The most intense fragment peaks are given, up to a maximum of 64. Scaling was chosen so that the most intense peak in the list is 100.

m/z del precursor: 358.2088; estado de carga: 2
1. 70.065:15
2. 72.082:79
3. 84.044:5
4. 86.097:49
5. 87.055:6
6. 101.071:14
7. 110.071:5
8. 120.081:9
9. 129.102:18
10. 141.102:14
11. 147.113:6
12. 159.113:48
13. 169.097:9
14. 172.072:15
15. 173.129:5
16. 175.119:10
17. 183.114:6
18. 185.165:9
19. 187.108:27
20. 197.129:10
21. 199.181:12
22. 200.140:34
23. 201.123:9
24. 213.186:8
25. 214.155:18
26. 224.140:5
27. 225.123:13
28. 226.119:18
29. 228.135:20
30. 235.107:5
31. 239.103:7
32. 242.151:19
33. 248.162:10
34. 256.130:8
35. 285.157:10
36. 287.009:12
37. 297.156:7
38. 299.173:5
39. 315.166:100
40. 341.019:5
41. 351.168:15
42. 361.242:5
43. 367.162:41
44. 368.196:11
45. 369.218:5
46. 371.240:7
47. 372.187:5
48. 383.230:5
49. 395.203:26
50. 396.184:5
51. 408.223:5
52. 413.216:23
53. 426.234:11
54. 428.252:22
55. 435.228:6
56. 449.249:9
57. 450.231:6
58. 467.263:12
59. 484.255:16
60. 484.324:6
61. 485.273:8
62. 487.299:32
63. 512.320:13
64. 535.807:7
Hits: {"QLGNVGK": "favoured"}
Measured neutral mass: 714.403 Da
Annotation: 72.082 (Imm-V), 84.044 (Imm-Q-NH3), 86.097 (Imm-L/I), 87.055 (Imm-N), 101.071 (a1), 129.102 (y1-H2O), 147.113 (y1), 187.108 (y2-NH3), 214.155 (a2), 224.140 (b2-H2O), 225.123 (b2-NH3), 242.151 (b2), 285.157 (int. LGN), 299.173 (b3), 395.203 (b4-H2O), 396.184 (b4-NH3), 413.216 (b4)

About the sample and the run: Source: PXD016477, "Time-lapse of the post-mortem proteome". The sample was obtained from Mus musculus. The protease used was trypsin. Measurements were performed with Q Exactive as the instrument.